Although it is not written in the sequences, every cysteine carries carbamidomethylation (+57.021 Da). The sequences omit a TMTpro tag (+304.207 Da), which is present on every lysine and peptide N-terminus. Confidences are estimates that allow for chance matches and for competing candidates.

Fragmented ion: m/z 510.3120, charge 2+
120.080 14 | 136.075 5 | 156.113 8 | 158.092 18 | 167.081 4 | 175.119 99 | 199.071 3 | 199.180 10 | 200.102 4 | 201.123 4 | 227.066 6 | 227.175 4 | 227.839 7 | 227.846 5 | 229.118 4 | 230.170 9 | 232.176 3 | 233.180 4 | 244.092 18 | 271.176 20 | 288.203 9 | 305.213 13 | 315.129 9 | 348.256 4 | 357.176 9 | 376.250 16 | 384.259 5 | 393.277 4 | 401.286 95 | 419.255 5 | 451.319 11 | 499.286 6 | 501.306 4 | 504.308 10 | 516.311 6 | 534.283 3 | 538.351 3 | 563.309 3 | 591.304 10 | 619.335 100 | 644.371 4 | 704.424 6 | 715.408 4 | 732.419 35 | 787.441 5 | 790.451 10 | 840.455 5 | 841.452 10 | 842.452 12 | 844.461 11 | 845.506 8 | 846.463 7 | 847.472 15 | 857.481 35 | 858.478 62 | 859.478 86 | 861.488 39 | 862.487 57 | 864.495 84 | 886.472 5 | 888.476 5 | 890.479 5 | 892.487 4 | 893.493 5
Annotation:
175.119 → y1+
288.203 → y2+
401.286 → y3+
419.255 → b2+
619.335 → b4+
732.419 → b5+
845.506 → b6+
158.092 → y1-NH3+
271.176 → y2-NH3+
384.259 → y3-NH3+
704.424 → a5+
501.306 → precursor-H2O++
305.213 → tag ion
Best match: GGEALLR
Estimated confidence: moderate, 75%
Alternative assignments: other - very weak, 25%
Precursor neutral mass: 1018.609 Da

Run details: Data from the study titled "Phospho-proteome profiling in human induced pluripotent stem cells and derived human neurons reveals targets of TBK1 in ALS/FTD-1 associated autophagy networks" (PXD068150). In terms of species, the sample is from Homo sapiens. Experimental condition: method: TMTpro 18-plex, Orbitrap HCD MS2. The digesting enzyme was trypsin. Fragmentation type: HCD.